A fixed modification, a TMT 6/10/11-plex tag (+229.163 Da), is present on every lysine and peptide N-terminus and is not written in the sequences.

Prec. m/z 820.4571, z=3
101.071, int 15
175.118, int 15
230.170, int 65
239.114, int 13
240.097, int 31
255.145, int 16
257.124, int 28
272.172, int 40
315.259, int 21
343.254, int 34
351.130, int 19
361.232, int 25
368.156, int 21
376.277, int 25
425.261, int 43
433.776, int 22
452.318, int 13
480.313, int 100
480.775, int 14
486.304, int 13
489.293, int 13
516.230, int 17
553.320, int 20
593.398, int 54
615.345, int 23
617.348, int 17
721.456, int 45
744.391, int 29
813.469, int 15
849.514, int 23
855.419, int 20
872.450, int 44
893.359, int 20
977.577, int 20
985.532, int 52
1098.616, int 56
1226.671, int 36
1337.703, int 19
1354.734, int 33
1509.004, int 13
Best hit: IHLQQQQQQLLQEETLPR
Conf.: confident, 99%
Error: -0.0 ppm | Backbone bonds with an ion: 16 of 17 | Order not shown by the fragments: T15-L16
Assignments: 101.071 [imm. Q]; 175.118 [y1]; 230.170 [intact tag]; 255.145 [y2-NH3]; 257.124 [internal QQ]; 272.172 [y2]; 315.259 [a1]; 343.254 [b1]; 361.232 [b4++]; 425.261 [b5++]; 452.318 [a2]; 480.313 [b2]; 480.775 [b6-NH3++]; 486.304 [y4]; 489.293 [b6++]; 553.320 [b7++]; 593.398 [b3]; 615.345 [y5]; 617.348 [b8++]; 721.456 [b4]; 744.391 [y6]; 849.514 [b5]; 855.419 [y7-NH3]; 872.450 [y7]; 977.577 [b6]; 985.532 [y8]; 1098.616 [y9]; 1226.671 [y10]; 1337.703 [y11-NH3]; 1354.734 [y11]

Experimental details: This sample is of Canis lupus familiaris origin. Sample conditions: strain: MDCK-II. Proteins were cut into peptides with trypsin. The mass spectrometer was Orbitrap Fusion Lumos.